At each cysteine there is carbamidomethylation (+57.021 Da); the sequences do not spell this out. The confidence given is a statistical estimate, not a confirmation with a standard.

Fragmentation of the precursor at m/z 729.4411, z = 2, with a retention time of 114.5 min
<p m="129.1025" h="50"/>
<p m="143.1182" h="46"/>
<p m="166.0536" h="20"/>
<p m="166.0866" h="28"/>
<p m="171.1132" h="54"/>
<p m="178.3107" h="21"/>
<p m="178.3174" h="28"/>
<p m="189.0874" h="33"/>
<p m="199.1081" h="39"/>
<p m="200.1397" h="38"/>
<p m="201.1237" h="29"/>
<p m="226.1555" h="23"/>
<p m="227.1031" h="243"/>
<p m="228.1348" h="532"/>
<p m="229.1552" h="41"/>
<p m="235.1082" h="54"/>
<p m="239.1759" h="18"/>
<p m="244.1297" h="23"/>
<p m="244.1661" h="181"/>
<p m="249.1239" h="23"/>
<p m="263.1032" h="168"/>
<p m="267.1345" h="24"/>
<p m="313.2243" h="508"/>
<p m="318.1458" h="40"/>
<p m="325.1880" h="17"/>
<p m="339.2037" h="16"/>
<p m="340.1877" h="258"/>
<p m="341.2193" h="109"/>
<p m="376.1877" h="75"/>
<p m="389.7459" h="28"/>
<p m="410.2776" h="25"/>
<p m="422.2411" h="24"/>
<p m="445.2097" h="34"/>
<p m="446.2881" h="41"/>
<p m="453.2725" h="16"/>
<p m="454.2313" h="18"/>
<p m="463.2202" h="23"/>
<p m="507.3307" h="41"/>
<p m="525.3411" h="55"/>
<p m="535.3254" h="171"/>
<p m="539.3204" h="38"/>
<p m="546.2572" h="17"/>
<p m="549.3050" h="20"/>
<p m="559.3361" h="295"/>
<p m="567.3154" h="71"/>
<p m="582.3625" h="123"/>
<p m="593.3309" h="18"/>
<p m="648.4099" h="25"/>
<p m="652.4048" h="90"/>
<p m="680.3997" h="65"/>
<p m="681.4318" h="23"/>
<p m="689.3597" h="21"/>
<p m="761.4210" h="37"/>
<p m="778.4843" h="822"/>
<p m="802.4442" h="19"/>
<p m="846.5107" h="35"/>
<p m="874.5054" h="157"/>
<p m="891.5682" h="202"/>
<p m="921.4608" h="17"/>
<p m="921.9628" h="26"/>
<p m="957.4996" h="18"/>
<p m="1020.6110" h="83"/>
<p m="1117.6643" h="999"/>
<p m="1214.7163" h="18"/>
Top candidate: LGGLPELPVGPALPK, 0.99
Modified residues: none
Chemical formula: C69H116N16O18
Theoretical neutral mass: 1456.8654 Da
Error: +1.6 ppm
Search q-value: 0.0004
Organism: Homo sapiens
Measured neutral mass: 1456.868 Da
Interpreted peaks:
<p m="129.1025" h="50"/> y1-H2O
<p m="143.1182" h="46"/> a2
<p m="166.0536" h="20"/> unassigned
<p m="166.0866" h="28"/> unassigned
<p m="171.1132" h="54"/> b2
<p m="178.3107" h="21"/> unassigned
<p m="178.3174" h="28"/> unassigned
<p m="189.0874" h="33"/> unassigned
<p m="199.1081" h="39"/> internal PE-CO
<p m="200.1397" h="38"/> a3
<p m="201.1237" h="29"/> unassigned
<p m="226.1555" h="23"/> y2-H2O
<p m="227.1031" h="243"/> internal PE
<p m="228.1348" h="532"/> b3
<p m="229.1552" h="41"/> unassigned
<p m="235.1082" h="54"/> unassigned
<p m="239.1759" h="18"/> unassigned
<p m="244.1297" h="23"/> unassigned
<p m="244.1661" h="181"/> y2
<p m="249.1239" h="23"/> unassigned
<p m="263.1032" h="168"/> unassigned
<p m="267.1345" h="24"/> unassigned
<p m="313.2243" h="508"/> a4
<p m="318.1458" h="40"/> unassigned
<p m="325.1880" h="17"/> internal GGLP
<p m="339.2037" h="16"/> internal GPAL
<p m="340.1877" h="258"/> internal LPE
<p m="341.2193" h="109"/> b4
<p m="376.1877" h="75"/> unassigned
<p m="389.7459" h="28"/> y8²⁺
<p m="410.2776" h="25"/> y4-H2O
<p m="422.2411" h="24"/> internal PVGPA
<p m="445.2097" h="34"/> unassigned
<p m="446.2881" h="41"/> y9²⁺
<p m="453.2725" h="16"/> internal LPEL
<p m="454.2313" h="18"/> unassigned
<p m="463.2202" h="23"/> unassigned
<p m="507.3307" h="41"/> unassigned
<p m="525.3411" h="55"/> y5
<p m="535.3254" h="171"/> internal PVGPAL
<p m="539.3204" h="38"/> a6
<p m="546.2572" h="17"/> unassigned
<p m="549.3050" h="20"/> b6-H2O
<p m="559.3361" h="295"/> y11²⁺
<p m="567.3154" h="71"/> b6
<p m="582.3625" h="123"/> y6
<p m="593.3309" h="18"/> internal PELPVG
<p m="648.4099" h="25"/> unassigned
<p m="652.4048" h="90"/> a7
<p m="680.3997" h="65"/> b7
<p m="681.4318" h="23"/> y7
<p m="689.3597" h="21"/> unassigned
<p m="761.4210" h="37"/> unassigned
<p m="778.4843" h="822"/> y8
<p m="802.4442" h="19"/> unassigned
<p m="846.5107" h="35"/> unassigned
<p m="874.5054" h="157"/> unassigned
<p m="891.5682" h="202"/> y9
<p m="921.4608" h="17"/> unassigned
<p m="921.9628" h="26"/> unassigned
<p m="957.4996" h="18"/> unassigned
<p m="1020.6110" h="83"/> y10
<p m="1117.6643" h="999"/> y11
<p m="1214.7163" h="18"/> b13

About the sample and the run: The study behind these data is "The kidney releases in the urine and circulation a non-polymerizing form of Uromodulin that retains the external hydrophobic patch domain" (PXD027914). The origin of the sample is Homo sapiens. Sample details: method: Orbitrap Fusion Lumos, chymotrypsin digest, EThcD. Protein cleavage by chymotrypsin. The fragmentation method was HCD.